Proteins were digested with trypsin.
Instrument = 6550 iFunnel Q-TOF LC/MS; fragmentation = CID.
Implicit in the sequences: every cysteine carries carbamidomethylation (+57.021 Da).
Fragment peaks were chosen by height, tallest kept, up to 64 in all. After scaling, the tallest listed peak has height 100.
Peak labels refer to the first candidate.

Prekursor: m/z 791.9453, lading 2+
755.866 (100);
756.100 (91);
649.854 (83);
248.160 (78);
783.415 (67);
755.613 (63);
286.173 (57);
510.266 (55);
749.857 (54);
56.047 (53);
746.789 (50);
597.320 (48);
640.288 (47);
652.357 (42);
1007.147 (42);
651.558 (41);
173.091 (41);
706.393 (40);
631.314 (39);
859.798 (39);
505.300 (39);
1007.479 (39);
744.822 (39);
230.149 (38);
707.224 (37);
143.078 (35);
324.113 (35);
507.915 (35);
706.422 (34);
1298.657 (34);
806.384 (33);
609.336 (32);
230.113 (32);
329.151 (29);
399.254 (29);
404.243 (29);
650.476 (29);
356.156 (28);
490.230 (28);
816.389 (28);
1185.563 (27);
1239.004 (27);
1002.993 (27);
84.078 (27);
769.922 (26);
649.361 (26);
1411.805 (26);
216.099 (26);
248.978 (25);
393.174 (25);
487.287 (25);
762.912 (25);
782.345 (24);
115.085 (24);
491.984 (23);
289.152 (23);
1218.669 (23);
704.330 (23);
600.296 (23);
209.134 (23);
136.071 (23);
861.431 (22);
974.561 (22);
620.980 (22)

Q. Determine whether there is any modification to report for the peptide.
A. None.

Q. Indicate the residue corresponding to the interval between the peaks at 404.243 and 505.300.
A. Delta = 101.057; match: threonine (T) (residue mass 101.048).

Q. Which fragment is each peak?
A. 248.16 -> y2 +TK, 404.24 -> y4 +GV, 505.30 -> y5 +T, 974.56 -> y9, 649.36 -> y12^2 +SHV, 173.09 -> b2 +TA, 286.17 -> b3 +L, 510.27 -> b5 +SH, 609.34 -> b6 +V, 230.15 -> y2-18, 487.29 -> y5-18, 597.32 -> y11-17^2, 1218.67 -> b12-18, 783.42 -> p-17^2

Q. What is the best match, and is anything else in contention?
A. TALSHVENLITGVTK, probability 99%